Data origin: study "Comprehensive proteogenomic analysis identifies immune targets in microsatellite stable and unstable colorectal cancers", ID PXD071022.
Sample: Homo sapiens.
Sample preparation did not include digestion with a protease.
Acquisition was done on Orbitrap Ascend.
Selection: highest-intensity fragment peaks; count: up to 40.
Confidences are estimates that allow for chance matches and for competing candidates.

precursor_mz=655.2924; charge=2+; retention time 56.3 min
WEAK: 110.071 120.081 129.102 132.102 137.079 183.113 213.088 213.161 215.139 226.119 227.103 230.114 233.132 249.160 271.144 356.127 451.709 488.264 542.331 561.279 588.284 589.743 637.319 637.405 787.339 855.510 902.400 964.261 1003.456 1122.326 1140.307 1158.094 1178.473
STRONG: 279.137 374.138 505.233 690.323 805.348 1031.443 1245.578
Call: REFQEDPEM[Oxidation]L (99%)
Elemental formula: C55H84N14O21S
Theoretical neutral mass: 1308.5656 Da
Intensity explained: 72%
Cleavages seen: 6 of 9
Protein match: Dedicator of cytokinesis protein 8 (DOCK8, Q8NF50)
Residues: 1614-1623
Taxon: Homo sapiens
Annotation:
132.10  y1
279.14  y2
505.23  y4
561.28  b4
690.32  b5
805.35  b6
902.40  b7
1031.44  b8
1178.47  b9
589.74  b9++
215.14  y2-CH4SO
787.34  b6-H2O
213.09  int DP
227.10  int PE
356.13  int PEM[Oxidation]-H2O
374.14  int PEM[Oxidation]
120.08  F immonium